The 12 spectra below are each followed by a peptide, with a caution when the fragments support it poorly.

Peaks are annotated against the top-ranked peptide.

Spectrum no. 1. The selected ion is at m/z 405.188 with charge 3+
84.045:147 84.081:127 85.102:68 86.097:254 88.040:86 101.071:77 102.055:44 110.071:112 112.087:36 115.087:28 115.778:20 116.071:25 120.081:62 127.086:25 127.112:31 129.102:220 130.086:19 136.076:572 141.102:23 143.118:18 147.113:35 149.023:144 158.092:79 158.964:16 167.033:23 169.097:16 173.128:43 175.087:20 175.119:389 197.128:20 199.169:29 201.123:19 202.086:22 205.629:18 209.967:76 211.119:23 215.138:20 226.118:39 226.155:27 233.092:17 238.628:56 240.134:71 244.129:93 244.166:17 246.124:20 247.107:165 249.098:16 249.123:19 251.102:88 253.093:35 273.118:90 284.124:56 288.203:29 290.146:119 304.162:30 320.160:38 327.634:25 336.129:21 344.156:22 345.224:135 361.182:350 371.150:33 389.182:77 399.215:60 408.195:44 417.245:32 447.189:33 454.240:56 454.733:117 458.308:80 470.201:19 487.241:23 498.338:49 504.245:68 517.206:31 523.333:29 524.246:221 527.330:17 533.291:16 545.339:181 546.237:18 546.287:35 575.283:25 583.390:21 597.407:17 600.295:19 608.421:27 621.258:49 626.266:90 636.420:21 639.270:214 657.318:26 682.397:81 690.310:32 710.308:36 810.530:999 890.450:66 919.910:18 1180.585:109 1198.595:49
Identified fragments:
* 84.081 = K-17 immonium
* 88.040 = a1
* 112.087 = R-17 immonium
* 136.076 = Y immonium
* 158.092 = y1-17
* 175.119 = y1
* 226.118 = b2-18
* 244.129 = b2
* 273.118 = y2-17
* 284.124 = internal PAD
* 290.146 = y2
* 344.156 = y3-17
* 361.182 = y3
* 389.182 = b3-18
* 447.189 = internal YPAD
* 504.245 = b4
* 524.246 = y4
* 575.283 = b5
* 621.258 = y5-18
* 639.270 = y5
* 690.310 = b6
* 710.308 = y6
Putative IDs:
1. DKYPADYADR	0.99
Cleavages seen: 7 of 9 | Peptide ends: one end was not made by the enzyme

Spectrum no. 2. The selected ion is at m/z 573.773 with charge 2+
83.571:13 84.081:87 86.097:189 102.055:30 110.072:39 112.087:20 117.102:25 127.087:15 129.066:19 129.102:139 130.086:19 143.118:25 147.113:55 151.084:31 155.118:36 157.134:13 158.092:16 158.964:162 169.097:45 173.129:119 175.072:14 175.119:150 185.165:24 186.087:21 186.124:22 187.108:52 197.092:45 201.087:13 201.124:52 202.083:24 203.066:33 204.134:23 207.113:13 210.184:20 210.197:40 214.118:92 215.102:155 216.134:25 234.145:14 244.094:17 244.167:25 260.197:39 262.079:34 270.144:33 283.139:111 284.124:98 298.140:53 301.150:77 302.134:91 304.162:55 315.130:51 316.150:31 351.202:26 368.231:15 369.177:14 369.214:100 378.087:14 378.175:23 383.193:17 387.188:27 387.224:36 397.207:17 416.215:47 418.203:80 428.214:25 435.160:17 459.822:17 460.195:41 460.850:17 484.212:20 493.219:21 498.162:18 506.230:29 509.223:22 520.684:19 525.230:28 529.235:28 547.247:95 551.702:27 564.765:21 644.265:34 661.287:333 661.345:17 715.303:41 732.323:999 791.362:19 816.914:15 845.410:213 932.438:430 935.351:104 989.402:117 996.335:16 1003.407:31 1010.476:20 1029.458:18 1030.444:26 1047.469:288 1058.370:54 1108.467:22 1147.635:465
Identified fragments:
* 86.097 = L/I immonium
* 102.055 = E immonium
* 112.087 = R-17 immonium
* 158.092 = y1-17
* 173.129 = internal SI-28
* 175.072 = internal N[Deamidated]S-28
* 175.119 = y1
* 186.087 = internal AN
* 187.108 = a2
* 197.092 = b2-18
* 201.124 = internal SI
* 203.066 = internal N[Deamidated]S
* 215.102 = b2
* 244.094 = internal NE
* 284.124 = b3-18
* 298.140 = internal N[Deamidated]SI-18
* 302.134 = b3
* 304.162 = y2
* 315.130 = internal ANE
* 316.150 = internal N[Deamidated]SI
* 387.188 = internal N[Deamidated]SIA
* 397.207 = b4-18
* 418.203 = y3
* 428.214 = internal IANE
* 529.235 = y4-18
* 547.247 = y4
* 564.765 = prec-18(2+)
* 644.265 = y5-17
* 661.287 = y5
* 715.303 = y6-17
* 732.323 = y6
* 845.410 = y7
* 932.438 = y8
* 1029.458 = y9-18
* 1030.444 = y9-17
* 1047.469 = y9
Putative IDs:
1. VN[Deamidated]SIANENER	0.99
Cleavages seen: 9 of 9

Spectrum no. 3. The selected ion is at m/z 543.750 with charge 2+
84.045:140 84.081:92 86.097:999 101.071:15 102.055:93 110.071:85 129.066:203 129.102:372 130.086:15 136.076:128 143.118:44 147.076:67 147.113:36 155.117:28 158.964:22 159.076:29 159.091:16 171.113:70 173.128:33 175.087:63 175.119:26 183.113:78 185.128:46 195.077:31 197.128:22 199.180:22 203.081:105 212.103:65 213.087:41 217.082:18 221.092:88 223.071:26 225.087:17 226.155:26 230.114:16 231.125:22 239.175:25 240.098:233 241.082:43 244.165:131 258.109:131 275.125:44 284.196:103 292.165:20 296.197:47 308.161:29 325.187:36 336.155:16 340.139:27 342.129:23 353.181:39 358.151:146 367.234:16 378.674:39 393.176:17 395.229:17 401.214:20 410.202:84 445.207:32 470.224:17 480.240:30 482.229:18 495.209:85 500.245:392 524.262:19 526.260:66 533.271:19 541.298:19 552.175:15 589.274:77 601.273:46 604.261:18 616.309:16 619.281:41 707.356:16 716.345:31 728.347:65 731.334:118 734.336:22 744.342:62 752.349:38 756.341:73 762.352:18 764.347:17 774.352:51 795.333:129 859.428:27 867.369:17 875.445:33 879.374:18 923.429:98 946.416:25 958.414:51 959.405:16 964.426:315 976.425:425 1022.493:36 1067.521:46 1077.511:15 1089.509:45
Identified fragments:
* 84.081 = K-17 immonium
* 129.102 = y1-18
* 130.086 = y1-17
* 136.076 = Y immonium
* 147.113 = y1
* 159.091 = W immonium
* 226.155 = y2-18
* 244.165 = y2
* 292.165 = b2
* 445.207 = y3-17
* 533.271 = y4
* 616.309 = y5-64
* 731.334 = y6-64
* 795.333 = y6
* 859.428 = y7-64
* 923.429 = y7
Putative IDs:
1. YKDM[Oxidation]AW[Dioxidation]PK	0.40

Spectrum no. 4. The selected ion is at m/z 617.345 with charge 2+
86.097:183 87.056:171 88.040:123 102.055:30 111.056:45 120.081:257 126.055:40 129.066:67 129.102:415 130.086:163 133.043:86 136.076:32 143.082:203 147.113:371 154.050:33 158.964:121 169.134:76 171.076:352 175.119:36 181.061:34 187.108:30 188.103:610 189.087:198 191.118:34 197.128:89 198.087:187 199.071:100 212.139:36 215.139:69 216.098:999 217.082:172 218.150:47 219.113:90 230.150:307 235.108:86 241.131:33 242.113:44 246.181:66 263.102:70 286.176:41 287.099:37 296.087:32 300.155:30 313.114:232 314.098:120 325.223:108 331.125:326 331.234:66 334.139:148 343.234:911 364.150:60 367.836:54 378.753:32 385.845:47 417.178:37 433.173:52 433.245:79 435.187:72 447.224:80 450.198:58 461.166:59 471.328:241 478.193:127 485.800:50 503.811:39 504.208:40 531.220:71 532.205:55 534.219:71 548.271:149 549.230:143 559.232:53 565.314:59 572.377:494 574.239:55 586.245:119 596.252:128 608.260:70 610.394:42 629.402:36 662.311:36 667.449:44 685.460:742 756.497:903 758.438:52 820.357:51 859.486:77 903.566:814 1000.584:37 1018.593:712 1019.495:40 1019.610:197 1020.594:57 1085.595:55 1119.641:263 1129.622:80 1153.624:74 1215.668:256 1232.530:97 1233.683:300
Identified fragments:
* 86.097 = L/I immonium
* 87.056 = a1
* 88.040 = D immonium
* 120.081 = F immonium
* 129.102 = y1-18
* 130.086 = y1-17
* 147.113 = y1
* 169.134 = internal PV-28
* 188.103 = a2
* 189.087 = internal TD-28
* 191.118 = internal FA-28
* 197.128 = internal PV
* 198.087 = b2-18
* 199.071 = b2-17
* 212.139 = internal TK-18
* 215.139 = internal LT
* 216.098 = b2
* 217.082 = internal TD
* 219.113 = internal FA
* 230.150 = internal TK
* 235.108 = internal DF-28
* 246.181 = y2
* 263.102 = internal DF
* 286.176 = internal ALT
* 313.114 = b3-18
* 314.098 = b3-17
* 325.223 = y3-18
* 331.125 = b3
* 334.139 = internal DFA
* 343.234 = y3
* 364.150 = internal TDF
* 378.753 = y7(2+)
* 433.245 = internal FALT
* 435.187 = internal TDFA
* 447.224 = internal DFAL
* 450.198 = a4
* 461.166 = b4-17
* 471.328 = y4
* 478.193 = b4
* 531.220 = b5-18
* 532.205 = b5-17
* 549.230 = b5
* 572.377 = y5
* 662.311 = b6
* 667.449 = y6-18
* 685.460 = y6
* 756.497 = y7
* 903.566 = y8
* 1000.584 = y9-18
* 1018.593 = y9
* 1119.641 = y10
* 1233.683 = prec
Putative IDs:
1. NTDFALTKPVK	0.99
Cleavages seen: 10 of 10 | Peptide ends: one end was not made by the enzyme

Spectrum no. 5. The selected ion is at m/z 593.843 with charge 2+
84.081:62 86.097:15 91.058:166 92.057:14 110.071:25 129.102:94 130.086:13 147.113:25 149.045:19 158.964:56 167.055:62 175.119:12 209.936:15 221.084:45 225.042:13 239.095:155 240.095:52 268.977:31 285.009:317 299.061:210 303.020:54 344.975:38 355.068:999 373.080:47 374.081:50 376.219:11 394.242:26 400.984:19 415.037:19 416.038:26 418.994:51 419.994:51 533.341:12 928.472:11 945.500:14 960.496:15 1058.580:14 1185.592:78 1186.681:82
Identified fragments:
* 84.081 = K-17 immonium
* 86.097 = L/I immonium
* 129.102 = y1-18
* 130.086 = y1-17
* 147.113 = y1
* 376.219 = y3
* 928.472 = y8-17
* 945.500 = y8
* 1058.580 = y9
* 1186.681 = prec
Putative IDs:
1. KLQINN[Deamidated]VTQK	0.40
2. KLQIN[Deamidated]NVTQK	0.40

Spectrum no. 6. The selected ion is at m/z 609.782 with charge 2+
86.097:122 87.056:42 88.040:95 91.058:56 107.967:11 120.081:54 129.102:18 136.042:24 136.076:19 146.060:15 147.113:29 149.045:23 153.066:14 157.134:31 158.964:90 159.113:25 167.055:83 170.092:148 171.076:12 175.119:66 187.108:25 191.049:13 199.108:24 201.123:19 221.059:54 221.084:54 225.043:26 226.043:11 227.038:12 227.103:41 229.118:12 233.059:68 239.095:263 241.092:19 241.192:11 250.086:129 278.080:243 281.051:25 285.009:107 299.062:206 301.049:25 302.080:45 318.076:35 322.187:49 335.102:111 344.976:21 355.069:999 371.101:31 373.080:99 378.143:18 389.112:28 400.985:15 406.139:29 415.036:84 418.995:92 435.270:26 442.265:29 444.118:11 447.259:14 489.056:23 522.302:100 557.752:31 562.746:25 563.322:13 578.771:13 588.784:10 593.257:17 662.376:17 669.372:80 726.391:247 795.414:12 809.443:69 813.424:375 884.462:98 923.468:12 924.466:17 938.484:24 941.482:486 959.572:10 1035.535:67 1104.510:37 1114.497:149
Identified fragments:
* 86.097 = L/I immonium
* 87.056 = a1
* 120.081 = F immonium
* 175.119 = y1
* 250.086 = a2
* 278.080 = b2
* 318.076 = b3-17
* 322.187 = y2
* 335.102 = b3
* 378.143 = a4
* 389.112 = b4-17
* 406.139 = b4
* 435.270 = y3
* 522.302 = y4
* 669.372 = y5
* 726.391 = y6
* 795.414 = y7-18
* 813.424 = y7
* 884.462 = y8
* 923.468 = y9-18
* 941.482 = y9
* 1104.510 = y10
Putative IDs:
1. NM[Dioxidation]GASGFSLFR	0.90
Cleavages seen: 10 of 10

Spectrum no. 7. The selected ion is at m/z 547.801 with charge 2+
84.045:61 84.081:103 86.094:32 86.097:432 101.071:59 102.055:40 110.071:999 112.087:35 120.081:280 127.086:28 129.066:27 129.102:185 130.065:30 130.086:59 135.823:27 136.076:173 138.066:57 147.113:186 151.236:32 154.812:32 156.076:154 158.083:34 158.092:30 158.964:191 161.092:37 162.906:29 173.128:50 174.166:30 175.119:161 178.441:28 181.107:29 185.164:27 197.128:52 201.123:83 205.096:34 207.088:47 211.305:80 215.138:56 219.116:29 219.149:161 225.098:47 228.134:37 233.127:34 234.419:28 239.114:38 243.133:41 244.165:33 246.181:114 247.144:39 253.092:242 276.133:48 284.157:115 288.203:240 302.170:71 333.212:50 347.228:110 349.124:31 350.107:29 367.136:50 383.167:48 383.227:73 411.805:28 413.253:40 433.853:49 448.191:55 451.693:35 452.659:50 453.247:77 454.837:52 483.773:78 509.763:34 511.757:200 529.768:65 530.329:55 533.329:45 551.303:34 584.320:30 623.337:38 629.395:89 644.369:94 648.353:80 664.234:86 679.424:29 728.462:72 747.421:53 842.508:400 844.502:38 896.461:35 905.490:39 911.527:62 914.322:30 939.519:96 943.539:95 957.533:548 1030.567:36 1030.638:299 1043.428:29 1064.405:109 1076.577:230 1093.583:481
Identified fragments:
* 84.045 = E-18 immonium
* 86.097 = L/I immonium
* 102.055 = E immonium
* 110.071 = H immonium
* 112.087 = R-17 immonium
* 158.092 = y1-17
* 175.119 = y1
* 225.098 = a2
* 253.092 = b2
* 288.203 = y2
* 349.124 = b3-18
* 350.107 = b3-17
* 367.136 = b3
* 448.191 = b4-18
* 530.329 = y4
* 629.395 = y5
* 728.462 = y6
* 842.508 = y7
* 939.519 = y8-18
* 957.533 = y8
Putative IDs:
1. HN[Deamidated]NVVLELR	0.99
Cleavages seen: 7 of 8

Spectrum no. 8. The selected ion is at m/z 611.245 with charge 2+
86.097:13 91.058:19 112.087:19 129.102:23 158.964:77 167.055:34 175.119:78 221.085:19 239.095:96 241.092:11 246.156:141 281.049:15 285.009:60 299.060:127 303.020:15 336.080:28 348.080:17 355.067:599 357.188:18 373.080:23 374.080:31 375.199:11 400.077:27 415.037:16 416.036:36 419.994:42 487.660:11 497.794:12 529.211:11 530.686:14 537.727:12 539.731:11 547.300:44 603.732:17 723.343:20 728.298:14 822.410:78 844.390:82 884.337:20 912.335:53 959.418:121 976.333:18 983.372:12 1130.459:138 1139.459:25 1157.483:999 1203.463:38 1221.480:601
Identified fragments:
* 112.087 = R-17 immonium
* 175.119 = y1
* 246.156 = y2
* 336.080 = b3-64
* 357.188 = y3-18
* 375.199 = y3
* 400.077 = b3
* 529.211 = y9-17(2+)
* 537.727 = y9(2+)
* 723.343 = y6
* 822.410 = y7
* 912.335 = b8-64
* 976.333 = b8
* 983.372 = b9-64
* 1221.480 = prec
Putative IDs:
1. M[Oxidation]DDVGYQEAR plus a sodium ion in place of a proton (+21.982 Da), site not determined	0.40

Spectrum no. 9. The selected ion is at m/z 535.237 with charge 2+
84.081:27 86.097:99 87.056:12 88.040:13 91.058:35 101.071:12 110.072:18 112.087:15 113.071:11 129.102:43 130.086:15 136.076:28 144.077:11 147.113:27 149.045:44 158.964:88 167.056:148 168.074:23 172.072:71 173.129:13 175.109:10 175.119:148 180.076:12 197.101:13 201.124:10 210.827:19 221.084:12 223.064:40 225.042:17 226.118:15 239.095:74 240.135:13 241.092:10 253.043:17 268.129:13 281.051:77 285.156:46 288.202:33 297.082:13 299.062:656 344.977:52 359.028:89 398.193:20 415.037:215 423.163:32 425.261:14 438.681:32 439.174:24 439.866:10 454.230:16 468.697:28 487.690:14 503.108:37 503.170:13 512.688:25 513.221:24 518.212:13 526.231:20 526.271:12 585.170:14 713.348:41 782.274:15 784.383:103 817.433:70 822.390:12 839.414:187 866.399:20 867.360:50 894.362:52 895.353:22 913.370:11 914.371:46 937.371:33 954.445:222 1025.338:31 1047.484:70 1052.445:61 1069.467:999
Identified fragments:
* 86.097 = L/I immonium
* 88.040 = a1
* 101.071 = Q immonium
* 110.072 = H immonium
* 112.087 = R-17 immonium
* 136.076 = Y immonium
* 175.119 = y1
* 253.043 = b2
* 288.202 = y2
* 425.261 = y3
* 439.174 = b7-18(2+)
* 526.231 = prec-18(2+)
* 782.274 = b6
* 817.433 = y6
* 867.360 = a7
* 895.353 = b7
* 954.445 = y7
* 1069.467 = prec
Putative IDs:
1. DDYTQHLR plus a sodium ion in place of a proton (+21.982 Da), site not determined	0.50

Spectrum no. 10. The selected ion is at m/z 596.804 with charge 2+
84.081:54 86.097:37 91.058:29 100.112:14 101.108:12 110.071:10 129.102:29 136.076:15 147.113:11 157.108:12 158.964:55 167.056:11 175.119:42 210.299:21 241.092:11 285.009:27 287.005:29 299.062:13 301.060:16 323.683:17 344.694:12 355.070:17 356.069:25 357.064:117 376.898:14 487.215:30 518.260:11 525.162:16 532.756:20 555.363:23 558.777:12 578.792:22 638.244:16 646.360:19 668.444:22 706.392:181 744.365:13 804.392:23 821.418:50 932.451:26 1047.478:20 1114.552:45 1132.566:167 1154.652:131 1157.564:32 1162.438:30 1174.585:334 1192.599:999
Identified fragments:
* 84.081 = K-17 immonium
* 86.097 = L/I immonium
* 101.108 = a1
* 157.108 = y1-18
* 175.119 = y1
* 525.162 = b4
* 532.756 = y9(2+)
* 555.363 = y5
* 638.244 = b5
* 668.444 = y6
* 804.392 = y7-17
* 821.418 = y7
* 932.451 = y8-18
* 1047.478 = y9-17
* 1192.599 = prec
Putative IDs:
1. KNEDLGPLLR plus a calcium ion in place of two protons (+37.947 Da), site not determined	0.40

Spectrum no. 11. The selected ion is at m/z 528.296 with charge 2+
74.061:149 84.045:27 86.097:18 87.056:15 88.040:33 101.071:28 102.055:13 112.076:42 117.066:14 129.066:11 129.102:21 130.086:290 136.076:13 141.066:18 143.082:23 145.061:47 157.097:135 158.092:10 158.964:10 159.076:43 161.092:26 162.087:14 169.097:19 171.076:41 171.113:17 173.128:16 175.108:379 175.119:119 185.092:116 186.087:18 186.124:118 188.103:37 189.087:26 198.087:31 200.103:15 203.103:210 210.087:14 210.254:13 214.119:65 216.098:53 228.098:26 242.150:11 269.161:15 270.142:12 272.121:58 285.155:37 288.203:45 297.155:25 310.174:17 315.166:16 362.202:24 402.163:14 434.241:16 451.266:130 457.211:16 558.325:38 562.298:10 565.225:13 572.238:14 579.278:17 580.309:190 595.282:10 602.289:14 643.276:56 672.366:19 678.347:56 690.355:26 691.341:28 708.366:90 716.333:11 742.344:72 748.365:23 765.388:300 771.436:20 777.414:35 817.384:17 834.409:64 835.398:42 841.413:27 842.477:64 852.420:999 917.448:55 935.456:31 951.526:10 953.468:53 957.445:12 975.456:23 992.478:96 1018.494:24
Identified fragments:
* 74.061 = T immonium
* 87.056 = a1
* 129.102 = y1-18
* 130.086 = y1-17
* 186.124 = a2
* 214.119 = b2
* 285.155 = b3
* 362.202 = y3
* 558.325 = y5
* 672.366 = y6
* 771.436 = y7
* 842.477 = y8
Putative IDs:
1. NVAVNPVTNK	0.65

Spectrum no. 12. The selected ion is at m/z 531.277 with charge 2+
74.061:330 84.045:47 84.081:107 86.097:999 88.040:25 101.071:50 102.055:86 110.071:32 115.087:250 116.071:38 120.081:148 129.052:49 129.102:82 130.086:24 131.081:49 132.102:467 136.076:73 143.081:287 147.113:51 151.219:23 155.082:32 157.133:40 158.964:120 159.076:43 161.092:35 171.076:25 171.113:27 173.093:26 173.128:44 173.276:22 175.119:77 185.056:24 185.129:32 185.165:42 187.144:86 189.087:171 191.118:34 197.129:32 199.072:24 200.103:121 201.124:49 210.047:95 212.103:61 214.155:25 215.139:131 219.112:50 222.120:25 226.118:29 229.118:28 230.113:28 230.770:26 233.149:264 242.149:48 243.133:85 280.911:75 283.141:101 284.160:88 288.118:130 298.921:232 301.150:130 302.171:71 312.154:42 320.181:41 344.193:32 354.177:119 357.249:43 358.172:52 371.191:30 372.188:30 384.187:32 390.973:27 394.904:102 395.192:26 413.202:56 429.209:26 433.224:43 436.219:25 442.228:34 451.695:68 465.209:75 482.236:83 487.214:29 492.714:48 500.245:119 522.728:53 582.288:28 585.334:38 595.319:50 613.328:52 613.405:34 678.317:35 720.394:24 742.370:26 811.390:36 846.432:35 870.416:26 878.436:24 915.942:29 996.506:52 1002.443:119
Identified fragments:
* 74.061 = T immonium
* 84.045 = E-18 immonium
* 86.097 = L/I immonium
* 101.071 = Q immonium
* 102.055 = E immonium
* 115.087 = a2
* 131.081 = internal GT-28
* 132.102 = y1
* 143.081 = b2
* 155.082 = internal TA-18
* 159.076 = internal GT
* 161.092 = internal ST-28
* 171.076 = internal ST-18
* 173.093 = internal TA
* 189.087 = internal ST
* 200.103 = b3
* 212.103 = internal AGT-18
* 214.155 = internal QI-28
* 215.139 = y2-18
* 230.113 = internal AGT
* 233.149 = y2
* 242.149 = internal QI
* 243.133 = internal IE
* 283.141 = b4-18
* 301.150 = b4
* 302.171 = y3-18
* 320.181 = y3
* 344.193 = a5
* 354.177 = b5-18
* 358.172 = internal GTAQ
* 371.191 = internal QIE
* 372.188 = b5
* 442.228 = internal AQIE
* 482.236 = b6-18
* 500.245 = b6
* 585.334 = a7
* 595.319 = b7-18
* 613.328 = b7
* 742.370 = b8
* 811.390 = b9-18
Putative IDs:
1. AAGTAQIESTL	0.99
Cleavages seen: 9 of 10 | Peptide ends: one end was not made by the enzyme

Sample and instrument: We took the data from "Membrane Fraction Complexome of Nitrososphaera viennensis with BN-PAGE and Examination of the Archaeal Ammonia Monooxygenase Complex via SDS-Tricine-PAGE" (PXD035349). The specimen is from Nitrososphaera viennensis EN76. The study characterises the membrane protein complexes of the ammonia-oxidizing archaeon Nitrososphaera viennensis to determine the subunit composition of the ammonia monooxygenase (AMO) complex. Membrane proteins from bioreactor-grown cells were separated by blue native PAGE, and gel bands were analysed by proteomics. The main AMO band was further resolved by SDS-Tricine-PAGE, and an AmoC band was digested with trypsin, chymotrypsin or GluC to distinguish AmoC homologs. The peptides result from digestion with trypsin. Acquisition instrument: Q Exactive HF. The peak lists were processed by MaxQuant, which moves fragments of known charge to their 1+ m/z.